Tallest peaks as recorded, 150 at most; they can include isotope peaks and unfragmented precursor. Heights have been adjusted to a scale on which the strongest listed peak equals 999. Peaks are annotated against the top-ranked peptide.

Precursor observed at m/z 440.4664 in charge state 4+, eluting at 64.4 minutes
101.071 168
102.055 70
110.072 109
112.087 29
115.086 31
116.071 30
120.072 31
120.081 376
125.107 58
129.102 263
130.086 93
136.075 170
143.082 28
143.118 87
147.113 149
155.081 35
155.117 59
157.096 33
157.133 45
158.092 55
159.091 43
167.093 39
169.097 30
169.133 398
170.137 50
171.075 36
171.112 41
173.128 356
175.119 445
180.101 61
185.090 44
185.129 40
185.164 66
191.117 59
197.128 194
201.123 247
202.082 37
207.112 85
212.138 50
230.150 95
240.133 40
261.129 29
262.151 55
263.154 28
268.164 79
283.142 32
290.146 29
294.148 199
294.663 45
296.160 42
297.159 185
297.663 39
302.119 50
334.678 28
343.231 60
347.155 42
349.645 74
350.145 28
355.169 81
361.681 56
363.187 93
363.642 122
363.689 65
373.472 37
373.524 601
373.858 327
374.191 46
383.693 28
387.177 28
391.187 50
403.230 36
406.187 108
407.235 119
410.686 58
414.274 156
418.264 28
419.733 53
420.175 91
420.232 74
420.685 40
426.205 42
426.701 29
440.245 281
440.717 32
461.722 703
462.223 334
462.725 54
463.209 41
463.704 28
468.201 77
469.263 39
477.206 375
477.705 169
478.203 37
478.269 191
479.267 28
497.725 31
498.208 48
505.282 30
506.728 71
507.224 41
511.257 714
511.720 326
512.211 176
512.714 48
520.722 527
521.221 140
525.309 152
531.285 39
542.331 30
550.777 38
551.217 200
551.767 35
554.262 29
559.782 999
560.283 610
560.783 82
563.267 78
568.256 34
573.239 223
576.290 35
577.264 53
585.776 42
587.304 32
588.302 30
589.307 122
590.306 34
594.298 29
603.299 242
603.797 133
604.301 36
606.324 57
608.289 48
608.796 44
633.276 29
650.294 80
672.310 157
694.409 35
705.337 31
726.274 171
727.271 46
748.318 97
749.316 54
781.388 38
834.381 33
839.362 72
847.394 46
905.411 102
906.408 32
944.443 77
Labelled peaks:
101.071	Q immonium
110.072	H immonium
112.087	R-NH3 immonium
129.102	y(1)-H2O
130.086	y(1)-NH3
147.113	y(1)
230.150	y(2)-CH4SO
294.148	y(2)
343.231	y(3)-CH4SO
363.642	b(6) 2+
407.235	y(3)
468.201	b(8)-H2O 2+
477.206	b(8) 2+
477.705	b(8) 2+ iso1
478.203	b(8) 2+ iso2
478.269	y(4)
511.720	b(9)-H2O 2+
512.211	b(9)-NH3 2+
512.714	b(9)-NH3 2+ iso1
520.722	b(9) 2+
521.221	b(9) 2+ iso1
542.331	y(5)-CH4SO
568.256	b(10)-H2O 2+
577.264	b(10) 2+
589.307	y(5)-NH3
590.306	y(5)-NH3 iso1
606.324	y(5)
726.274	b(6)
727.271	b(6) iso1
839.362	b(7)
Putative peptide: SDDRDHLNSLQALM(+15.99)K (very high)
Mods: oxidation on M14; Monoisotopic mass: 1757.8366 Da; Explained intensity: 24%; Bond coverage: 9 of 14; Protein's organism: Mus musculus; Measured neutral mass: 1757.836 Da

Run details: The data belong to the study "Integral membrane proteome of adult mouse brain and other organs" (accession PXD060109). The sample comes from Mus musculus. Experimental condition: genotype: wild type; material: lung; extract: integral membrane fraction (carbonate-extracted); time: adult. Proteins were digested with trypsin.